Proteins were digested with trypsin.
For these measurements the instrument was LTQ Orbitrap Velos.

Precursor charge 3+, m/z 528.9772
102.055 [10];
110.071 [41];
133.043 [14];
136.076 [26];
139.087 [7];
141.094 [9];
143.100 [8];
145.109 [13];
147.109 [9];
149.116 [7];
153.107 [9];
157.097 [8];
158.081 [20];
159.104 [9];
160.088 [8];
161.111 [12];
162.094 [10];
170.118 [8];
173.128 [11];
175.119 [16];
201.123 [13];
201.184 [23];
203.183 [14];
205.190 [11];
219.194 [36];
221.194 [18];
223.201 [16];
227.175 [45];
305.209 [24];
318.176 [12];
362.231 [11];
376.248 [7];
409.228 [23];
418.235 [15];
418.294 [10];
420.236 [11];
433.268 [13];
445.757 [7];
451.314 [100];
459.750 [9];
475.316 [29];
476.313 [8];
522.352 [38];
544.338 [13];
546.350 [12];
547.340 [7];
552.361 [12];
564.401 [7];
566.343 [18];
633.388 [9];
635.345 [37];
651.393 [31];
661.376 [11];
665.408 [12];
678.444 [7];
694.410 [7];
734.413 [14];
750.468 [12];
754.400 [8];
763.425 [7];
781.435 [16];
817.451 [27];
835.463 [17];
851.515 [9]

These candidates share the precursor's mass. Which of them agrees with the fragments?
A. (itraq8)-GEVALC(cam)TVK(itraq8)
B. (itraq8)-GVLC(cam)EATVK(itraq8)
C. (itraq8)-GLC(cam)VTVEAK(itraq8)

Final answer: C, (itraq8)-GLC(cam)VTVEAK(itraq8). Count of matched b and y ions: 3 for A, 4 for B and 10 for C.

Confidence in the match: 99%
Fragment assignments: 102.06 [immonium E], 133.04 [immonium C(cam)], 305.21 [whole tag], 362.23 [b1], 451.31 [y1], 475.32 [b2], 522.35 [y2], 633.39 [y3-H2O], 635.35 [b3], 651.39 [y3], 734.41 [b4], 750.47 [y4], 817.45 [b5-H2O], 835.46 [b5], 851.52 [y5]